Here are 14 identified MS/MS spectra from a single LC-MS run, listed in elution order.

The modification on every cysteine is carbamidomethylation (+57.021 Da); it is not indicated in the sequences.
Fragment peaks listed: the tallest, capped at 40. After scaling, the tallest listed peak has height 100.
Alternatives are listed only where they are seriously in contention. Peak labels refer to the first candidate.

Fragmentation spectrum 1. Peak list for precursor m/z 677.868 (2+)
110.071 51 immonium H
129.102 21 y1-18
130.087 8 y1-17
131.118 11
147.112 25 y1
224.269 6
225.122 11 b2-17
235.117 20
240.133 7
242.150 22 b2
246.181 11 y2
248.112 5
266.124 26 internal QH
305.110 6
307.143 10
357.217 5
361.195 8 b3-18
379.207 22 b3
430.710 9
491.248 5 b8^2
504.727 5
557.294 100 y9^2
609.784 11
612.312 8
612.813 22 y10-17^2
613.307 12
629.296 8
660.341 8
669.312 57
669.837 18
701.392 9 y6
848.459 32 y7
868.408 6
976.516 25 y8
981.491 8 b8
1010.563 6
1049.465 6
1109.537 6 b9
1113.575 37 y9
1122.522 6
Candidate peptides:
* LQHQFQQAQVK, probability 99%
PTMs: none | Formula: C60H95N19O17 | Monoisotopic mass: 1353.7153 Da | Share of listed intensity explained: 66% | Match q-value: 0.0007

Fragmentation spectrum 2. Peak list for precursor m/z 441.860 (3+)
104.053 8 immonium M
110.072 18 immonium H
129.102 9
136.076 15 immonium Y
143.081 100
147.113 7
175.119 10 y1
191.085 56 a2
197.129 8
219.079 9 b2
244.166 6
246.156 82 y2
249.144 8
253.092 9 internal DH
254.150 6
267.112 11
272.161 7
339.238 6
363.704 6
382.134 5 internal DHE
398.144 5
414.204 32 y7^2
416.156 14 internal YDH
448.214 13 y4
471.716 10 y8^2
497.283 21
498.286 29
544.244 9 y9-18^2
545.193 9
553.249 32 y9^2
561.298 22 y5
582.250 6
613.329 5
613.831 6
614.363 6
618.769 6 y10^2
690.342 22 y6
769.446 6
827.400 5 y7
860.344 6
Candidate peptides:
* SMYDHELSDAR, probability 99%
PTMs: none | Formula: C54H82N16O21S | Monoisotopic mass: 1322.5561 Da | Share of listed intensity explained: 58% | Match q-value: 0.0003

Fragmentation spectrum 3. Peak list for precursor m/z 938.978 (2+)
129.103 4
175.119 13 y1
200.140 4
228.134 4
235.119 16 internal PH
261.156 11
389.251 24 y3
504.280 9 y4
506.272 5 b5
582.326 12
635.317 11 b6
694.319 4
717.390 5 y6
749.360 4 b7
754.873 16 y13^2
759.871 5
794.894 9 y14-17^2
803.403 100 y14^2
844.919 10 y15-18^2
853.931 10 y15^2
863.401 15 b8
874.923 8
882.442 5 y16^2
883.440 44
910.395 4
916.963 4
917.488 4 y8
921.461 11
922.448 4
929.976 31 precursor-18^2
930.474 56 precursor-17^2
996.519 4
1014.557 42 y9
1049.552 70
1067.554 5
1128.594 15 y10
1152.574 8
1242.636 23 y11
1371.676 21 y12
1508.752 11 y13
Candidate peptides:
* LGTPHENNPLSNVDTLR, probability 99%
PTMs: none | Formula: C79H129N25O28 | Monoisotopic mass: 1875.9439 Da | Share of listed intensity explained: 69% | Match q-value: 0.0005

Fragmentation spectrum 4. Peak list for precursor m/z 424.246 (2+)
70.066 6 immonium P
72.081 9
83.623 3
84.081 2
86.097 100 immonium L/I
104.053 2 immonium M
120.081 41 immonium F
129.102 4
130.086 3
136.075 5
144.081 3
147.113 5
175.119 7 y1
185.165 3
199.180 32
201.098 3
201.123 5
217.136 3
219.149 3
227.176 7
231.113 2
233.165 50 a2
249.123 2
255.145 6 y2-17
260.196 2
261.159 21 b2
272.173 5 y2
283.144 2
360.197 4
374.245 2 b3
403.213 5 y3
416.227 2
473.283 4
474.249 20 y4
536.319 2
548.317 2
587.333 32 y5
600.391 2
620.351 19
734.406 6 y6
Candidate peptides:
* IFLAMPR, probability 99%
PTMs: none | Formula: C40H66N10O8S | Monoisotopic mass: 846.4786 Da | Share of listed intensity explained: 70% | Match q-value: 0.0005

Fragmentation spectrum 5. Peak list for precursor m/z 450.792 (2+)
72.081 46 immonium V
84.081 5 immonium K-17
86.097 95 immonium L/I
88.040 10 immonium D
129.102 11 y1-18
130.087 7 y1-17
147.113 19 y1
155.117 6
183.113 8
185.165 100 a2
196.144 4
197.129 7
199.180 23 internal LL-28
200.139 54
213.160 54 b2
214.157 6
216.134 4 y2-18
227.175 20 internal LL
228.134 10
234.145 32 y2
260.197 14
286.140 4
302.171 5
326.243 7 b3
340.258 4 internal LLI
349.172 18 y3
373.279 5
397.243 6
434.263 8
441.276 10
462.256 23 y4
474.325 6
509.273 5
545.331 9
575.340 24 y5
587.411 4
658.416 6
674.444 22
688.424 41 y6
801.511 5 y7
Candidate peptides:
* VLLILDSK, probability 99%
PTMs: none | Formula: C42H77N9O12 | Monoisotopic mass: 899.5692 Da | Share of listed intensity explained: 73% | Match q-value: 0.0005

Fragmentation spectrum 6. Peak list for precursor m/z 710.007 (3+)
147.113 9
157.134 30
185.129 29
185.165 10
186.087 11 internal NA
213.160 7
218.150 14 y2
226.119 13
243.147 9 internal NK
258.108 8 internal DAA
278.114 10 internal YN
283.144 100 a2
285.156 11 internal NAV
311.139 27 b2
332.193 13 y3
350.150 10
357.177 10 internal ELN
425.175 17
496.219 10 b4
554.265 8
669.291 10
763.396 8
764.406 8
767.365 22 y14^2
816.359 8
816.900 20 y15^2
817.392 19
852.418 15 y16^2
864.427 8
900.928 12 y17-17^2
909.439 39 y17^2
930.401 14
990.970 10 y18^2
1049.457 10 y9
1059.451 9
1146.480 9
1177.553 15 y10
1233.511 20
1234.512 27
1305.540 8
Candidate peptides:
* FYNAVDAAVKDECAELNKA, probability 99%
PTMs: only the fixed ones | Formula: C92H142N24O32S | Monoisotopic mass: 2126.9943 Da | Share of listed intensity explained: 56% | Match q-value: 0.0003

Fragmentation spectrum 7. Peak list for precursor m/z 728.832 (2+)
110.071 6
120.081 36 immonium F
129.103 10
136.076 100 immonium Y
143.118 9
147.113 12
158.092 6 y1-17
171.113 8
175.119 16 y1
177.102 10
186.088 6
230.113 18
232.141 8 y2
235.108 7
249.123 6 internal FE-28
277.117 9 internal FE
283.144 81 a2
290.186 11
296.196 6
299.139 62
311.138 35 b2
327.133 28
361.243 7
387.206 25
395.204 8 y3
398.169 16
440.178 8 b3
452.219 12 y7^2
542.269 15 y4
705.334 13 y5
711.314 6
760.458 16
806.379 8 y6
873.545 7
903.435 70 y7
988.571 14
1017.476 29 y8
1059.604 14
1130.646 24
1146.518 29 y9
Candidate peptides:
* YFENPTYFYGR, probability 99%
PTMs: none | Formula: C71H89N15O19 | Monoisotopic mass: 1455.6459 Da | Share of listed intensity explained: 60% | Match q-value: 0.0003

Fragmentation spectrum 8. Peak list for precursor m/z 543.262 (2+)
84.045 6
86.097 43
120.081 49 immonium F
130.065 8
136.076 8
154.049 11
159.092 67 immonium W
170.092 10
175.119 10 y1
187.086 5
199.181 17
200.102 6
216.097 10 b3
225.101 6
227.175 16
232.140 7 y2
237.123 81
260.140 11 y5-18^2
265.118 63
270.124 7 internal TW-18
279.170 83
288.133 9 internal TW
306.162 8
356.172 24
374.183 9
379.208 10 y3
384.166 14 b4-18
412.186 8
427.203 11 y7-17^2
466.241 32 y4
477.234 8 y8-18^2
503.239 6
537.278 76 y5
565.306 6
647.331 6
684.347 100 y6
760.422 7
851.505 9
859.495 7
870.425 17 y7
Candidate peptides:
* GGTWFASFGR, probability 99%
PTMs: none | Formula: C51H68N14O13 | Monoisotopic mass: 1084.5090 Da | Share of listed intensity explained: 49% | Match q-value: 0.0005

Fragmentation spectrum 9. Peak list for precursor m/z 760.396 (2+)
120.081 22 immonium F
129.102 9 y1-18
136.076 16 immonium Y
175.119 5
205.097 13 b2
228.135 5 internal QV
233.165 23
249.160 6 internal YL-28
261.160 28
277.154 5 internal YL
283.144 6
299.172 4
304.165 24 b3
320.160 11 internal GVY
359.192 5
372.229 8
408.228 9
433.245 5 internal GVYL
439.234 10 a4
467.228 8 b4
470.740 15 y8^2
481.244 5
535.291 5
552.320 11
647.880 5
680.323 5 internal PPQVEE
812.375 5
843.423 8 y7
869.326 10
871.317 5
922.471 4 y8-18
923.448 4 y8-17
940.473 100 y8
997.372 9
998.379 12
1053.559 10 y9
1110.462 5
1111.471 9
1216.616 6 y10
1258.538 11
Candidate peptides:
* FGVYLPPQVEENK, probability 99%
PTMs: none | Formula: C71H106N16O21 | Monoisotopic mass: 1518.7718 Da | Share of listed intensity explained: 61% | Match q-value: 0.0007

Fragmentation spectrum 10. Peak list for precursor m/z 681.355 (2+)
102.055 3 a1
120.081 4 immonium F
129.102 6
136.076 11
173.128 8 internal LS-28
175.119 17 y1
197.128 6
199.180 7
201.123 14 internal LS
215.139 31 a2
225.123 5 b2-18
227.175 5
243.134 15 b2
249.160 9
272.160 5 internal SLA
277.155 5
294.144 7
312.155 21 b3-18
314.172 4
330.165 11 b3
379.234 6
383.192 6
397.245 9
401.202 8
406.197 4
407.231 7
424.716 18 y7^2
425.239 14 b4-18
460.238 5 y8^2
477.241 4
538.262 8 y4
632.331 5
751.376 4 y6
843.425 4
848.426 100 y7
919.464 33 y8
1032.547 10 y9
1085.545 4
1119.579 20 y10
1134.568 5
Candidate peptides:
* ELSLAPNVTFDR, probability 99%
PTMs: none | Formula: C60H96N16O20 | Monoisotopic mass: 1360.6987 Da | Share of listed intensity explained: 74% | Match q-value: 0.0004

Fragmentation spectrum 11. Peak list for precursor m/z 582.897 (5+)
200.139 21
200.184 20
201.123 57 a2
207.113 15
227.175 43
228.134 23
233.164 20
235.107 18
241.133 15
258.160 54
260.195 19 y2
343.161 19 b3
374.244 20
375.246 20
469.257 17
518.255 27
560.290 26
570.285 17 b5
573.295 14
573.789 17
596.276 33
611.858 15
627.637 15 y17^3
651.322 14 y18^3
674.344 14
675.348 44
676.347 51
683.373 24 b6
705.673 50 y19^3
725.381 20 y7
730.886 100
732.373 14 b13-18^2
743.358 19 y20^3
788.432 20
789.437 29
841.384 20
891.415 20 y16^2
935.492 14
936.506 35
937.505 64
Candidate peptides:
* DLNLNLIYAVNTHMHADHITGSGYLK, probability 90%
PTMs: none | Formula: C129H200N36O39S | Monoisotopic mass: 2909.4494 Da | Share of listed intensity explained: 26% | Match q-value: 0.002

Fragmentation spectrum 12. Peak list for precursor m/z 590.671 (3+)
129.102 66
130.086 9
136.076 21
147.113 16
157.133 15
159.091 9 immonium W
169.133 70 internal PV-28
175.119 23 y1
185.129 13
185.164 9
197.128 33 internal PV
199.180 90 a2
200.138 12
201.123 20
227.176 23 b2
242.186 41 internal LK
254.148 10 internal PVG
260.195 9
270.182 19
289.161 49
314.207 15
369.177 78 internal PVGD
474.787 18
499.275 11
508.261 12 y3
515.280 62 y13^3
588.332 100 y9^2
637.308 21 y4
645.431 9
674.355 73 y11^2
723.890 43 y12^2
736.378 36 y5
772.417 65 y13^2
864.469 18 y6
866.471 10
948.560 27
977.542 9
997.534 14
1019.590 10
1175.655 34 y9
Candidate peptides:
* LIPVGDPTLKVEWFR, probability 99%
PTMs: none | Formula: C85H132N20O21 | Monoisotopic mass: 1768.9876 Da | Share of listed intensity explained: 69% | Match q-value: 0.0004

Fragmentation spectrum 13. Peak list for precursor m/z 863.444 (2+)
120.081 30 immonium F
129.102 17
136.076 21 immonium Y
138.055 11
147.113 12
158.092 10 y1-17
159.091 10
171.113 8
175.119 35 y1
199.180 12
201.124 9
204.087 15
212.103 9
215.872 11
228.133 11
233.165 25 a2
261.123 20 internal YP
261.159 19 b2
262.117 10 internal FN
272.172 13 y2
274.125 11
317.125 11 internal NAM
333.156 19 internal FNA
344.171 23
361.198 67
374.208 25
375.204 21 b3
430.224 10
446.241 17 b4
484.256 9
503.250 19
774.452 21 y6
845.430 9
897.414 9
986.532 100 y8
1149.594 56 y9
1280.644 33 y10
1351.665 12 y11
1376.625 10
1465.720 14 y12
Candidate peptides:
* IFNAMYPDLEFLPR, probability 90%
PTMs: none | Formula: C82H120N18O21S | Monoisotopic mass: 1724.8596 Da | Share of listed intensity explained: 61% | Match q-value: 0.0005

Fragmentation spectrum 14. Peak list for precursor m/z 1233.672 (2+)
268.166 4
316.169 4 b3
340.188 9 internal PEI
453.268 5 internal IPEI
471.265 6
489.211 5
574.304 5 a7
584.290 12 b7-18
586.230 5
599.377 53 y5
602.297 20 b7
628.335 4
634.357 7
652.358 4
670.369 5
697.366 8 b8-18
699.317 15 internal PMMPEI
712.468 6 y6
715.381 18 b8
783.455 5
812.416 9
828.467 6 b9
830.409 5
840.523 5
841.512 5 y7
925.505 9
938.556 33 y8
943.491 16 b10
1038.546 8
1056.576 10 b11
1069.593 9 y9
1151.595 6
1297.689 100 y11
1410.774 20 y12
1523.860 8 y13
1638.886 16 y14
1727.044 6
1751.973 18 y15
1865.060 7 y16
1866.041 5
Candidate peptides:
* IMAAGSAIIDLLPMMPEIPEIIK, probability 99%
PTMs: none | Formula: C112H192N24O31S3 | Monoisotopic mass: 2465.3347 Da | Share of listed intensity explained: 80% | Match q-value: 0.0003

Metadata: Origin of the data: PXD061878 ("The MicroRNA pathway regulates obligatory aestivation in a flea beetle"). The origin of the sample is Psylliodes chrysocephalus. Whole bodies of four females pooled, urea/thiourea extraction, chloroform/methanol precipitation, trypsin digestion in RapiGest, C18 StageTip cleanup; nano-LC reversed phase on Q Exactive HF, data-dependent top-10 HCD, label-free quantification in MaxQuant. Recorded for this sample: material: whole body, adult females (pool of 4). The sample was digested using trypsin. Tandem mass spectra were obtained by HCD.